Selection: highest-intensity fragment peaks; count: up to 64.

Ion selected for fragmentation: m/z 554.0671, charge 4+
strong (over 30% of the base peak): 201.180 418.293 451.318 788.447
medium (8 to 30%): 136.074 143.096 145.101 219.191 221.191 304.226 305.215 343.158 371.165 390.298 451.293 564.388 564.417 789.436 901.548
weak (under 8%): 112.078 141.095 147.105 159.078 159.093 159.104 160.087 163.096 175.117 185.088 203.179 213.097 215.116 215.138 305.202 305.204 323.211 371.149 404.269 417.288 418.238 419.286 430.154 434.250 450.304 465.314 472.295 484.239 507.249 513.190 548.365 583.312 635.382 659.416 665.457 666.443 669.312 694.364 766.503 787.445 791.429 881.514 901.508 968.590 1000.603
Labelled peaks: y1+ at 451.318, y3+ at 665.457, y4+ at 766.503, y5+ at 881.514, b1+ at 418.293, b4+ at 659.416, b5+ at 788.447, b7+ at 1000.603, a1+ at 390.298, int. PSGEL at 484.239, int. PSGELV at 583.312, cleaved tag at 305.215
Best hit: (itraq8)-LPSGELVTGSSDTTLK(itraq8)
Confidence in the match: very high
Other candidates: -
PTMs: an iTRAQ 8-plex tag on the N-terminus and an iTRAQ 8-plex tag on K16; Precursor mass error: -0.9 ppm; Share of listed intensity explained: 40%; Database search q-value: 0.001; Protein: Phospholipase A-2-activating protein (Ahy_B03g068150, A0A445A8S8); Residues: 158-173; Residues whose order the peaks leave open: P2-G4, L6-V7, T8-S11, T14-L15

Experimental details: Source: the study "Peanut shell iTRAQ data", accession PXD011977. Sampled organism(s): Arachis hypogaea. Recorded for this sample: run type: fraction series; material: shell; extract: high-pH reversed-phase peptide fraction; itraq channels: mixed treatment conditions. Protein cleavage by trypsin. Data were collected on TripleTOF 5600.